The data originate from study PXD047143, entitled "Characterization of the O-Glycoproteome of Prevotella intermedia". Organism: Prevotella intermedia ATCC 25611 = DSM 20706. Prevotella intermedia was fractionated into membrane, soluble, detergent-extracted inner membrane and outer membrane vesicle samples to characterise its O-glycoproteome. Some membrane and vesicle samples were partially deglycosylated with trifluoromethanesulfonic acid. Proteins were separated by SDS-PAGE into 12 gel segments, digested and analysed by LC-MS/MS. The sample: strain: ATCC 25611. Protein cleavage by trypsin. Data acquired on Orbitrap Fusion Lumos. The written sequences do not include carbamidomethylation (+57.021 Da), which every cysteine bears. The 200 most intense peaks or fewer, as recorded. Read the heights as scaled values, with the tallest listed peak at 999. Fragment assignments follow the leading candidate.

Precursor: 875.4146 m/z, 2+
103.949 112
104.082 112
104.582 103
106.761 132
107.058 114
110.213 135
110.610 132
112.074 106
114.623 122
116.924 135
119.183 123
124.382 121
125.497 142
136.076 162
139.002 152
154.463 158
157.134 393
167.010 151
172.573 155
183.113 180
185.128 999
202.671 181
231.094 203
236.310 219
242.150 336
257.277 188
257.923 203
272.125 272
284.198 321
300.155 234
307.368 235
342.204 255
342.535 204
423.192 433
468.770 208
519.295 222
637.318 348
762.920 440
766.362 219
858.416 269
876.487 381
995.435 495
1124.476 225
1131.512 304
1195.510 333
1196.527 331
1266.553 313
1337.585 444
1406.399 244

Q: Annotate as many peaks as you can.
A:
mz,ion
157.134,a2
185.128,b2
272.125,int. EAA
284.198,b3
300.155,int. VEA
342.204,int. LVE
423.192,y3
637.318,y5
766.362,y6
995.435,y8
1124.476,y9
1131.512,y10-CH4SO
1195.510,y10
1266.553,y11
1337.585,y12

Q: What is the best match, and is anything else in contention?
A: ALVEAAAENDETLM(ox)EK
Conf.: confident

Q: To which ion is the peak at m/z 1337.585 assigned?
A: Peak at m/z 1337.585, assigned y12: the last 12 residues (AAAENDETLMEK), charge 1+.

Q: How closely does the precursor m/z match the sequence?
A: Since the calculated m/z is 875.4142, the error works out to +0.5 ppm.

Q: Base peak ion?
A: The ion b2 gives the peak at m/z 185.128; it corresponds to the first 2 residues (AL), charge 1+.

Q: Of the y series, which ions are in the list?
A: y3, y5, y6, y8, y9, y10, y11 and y12.